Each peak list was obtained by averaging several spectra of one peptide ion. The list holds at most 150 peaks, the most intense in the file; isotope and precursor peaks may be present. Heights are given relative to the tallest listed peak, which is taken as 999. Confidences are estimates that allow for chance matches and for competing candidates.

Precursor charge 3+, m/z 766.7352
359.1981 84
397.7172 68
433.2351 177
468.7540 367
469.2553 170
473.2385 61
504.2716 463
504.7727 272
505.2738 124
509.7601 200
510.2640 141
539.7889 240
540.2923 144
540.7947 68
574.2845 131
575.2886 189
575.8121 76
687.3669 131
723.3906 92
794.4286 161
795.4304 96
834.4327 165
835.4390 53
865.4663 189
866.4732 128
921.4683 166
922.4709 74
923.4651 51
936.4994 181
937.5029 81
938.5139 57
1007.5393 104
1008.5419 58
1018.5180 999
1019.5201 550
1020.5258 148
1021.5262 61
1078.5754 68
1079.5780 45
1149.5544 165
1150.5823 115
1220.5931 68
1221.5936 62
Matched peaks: 359.1981 (y3); 473.2385 (y4); 509.7601 (y9++); 510.2640 (y9++ isotope); 574.2845 (y5); 575.2886 (y10++); 687.3669 (y6); 723.3906 (b8); 794.4286 (b9); 795.4304 (b9 isotope); 834.4327 (y7); 835.4390 (y7 isotope); 865.4663 (b10); 866.4732 (b10 isotope); 921.4683 (y8); 922.4709 (y8 isotope); 923.4651 (y8 2nd isotope); 936.4994 (b11); 937.5029 (b11 isotope); 938.5139 (b11 2nd isotope); 1007.5393 (b12); 1008.5419 (b12 isotope); 1018.5180 (y9); 1019.5201 (y9 isotope); 1020.5258 (y9 2nd isotope); 1021.5262 (y9 3rd isotope); 1078.5754 (b13); 1079.5780 (b13 isotope); 1149.5544 (y10); 1220.5931 (y11); 1221.5936 (y11 isotope)
Best candidate: VPVASPTAAAAAAAMPSFLTNPSR, probability 98%
Mods: none | Formula: C101H164N28O31S | Calculated monoisotopic mass: 2297.1838 Da | Intensity explained: 68% | Order taken from the database: V1-A8, P22-R24

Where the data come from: The sample material stems from Zea mays. Fragmentation used: CID.